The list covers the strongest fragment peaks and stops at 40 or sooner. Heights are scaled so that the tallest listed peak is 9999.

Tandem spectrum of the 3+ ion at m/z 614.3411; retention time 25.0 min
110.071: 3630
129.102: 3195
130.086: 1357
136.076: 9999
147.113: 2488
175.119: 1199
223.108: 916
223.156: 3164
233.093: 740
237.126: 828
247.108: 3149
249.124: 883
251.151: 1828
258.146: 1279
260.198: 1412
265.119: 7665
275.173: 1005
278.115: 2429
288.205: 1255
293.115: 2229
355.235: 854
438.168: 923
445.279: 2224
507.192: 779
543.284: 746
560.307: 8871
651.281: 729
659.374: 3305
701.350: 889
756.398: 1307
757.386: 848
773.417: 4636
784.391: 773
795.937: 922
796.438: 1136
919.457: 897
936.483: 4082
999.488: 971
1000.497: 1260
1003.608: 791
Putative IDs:
  HIAGGQHHTVILTTDLK	probable
Modifications: none
Elemental formula: C81H133N25O24
Mass error: +3.2 ppm
Matched intensity: 24%
Backbone bonds with an ion: 5 of 16
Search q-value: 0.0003
Protein's organism: Drosophila melanogaster
Order taken from the database: H1-I2, A3-H7, T9-D15
Identified fragments: {"y1": 147.113, "y2": 260.198, "y9": 1003.608, "y15 2+": 795.937, "b2": 251.151, "b7": 701.350, "y1-H2O": 129.102, "y1-NH3": 130.086, "a2": 223.156, "imm. H": 110.071, "y15 2+ isotope": 796.438}

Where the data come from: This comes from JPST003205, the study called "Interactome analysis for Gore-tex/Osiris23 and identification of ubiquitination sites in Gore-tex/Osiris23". Species of origin: Drosophila melanogaster. S2 cells transfected with HA- or Flag-tagged Gox; RIPA lysis; immunoprecipitation with antibody magnetic beads; digestion; nanoLC C18 with LTQ-Orbitrap Velos Pro (CID, experiment 1) or Orbitrap Eclipse with Aurora column (HCD, experiments 2-3), data-dependent. Sample conditions: strain: Schneider 2 (S2) cells; material: cultured cells; medium: Sf-900II serum-free medium. The protein sample was treated with trypsin for digestion.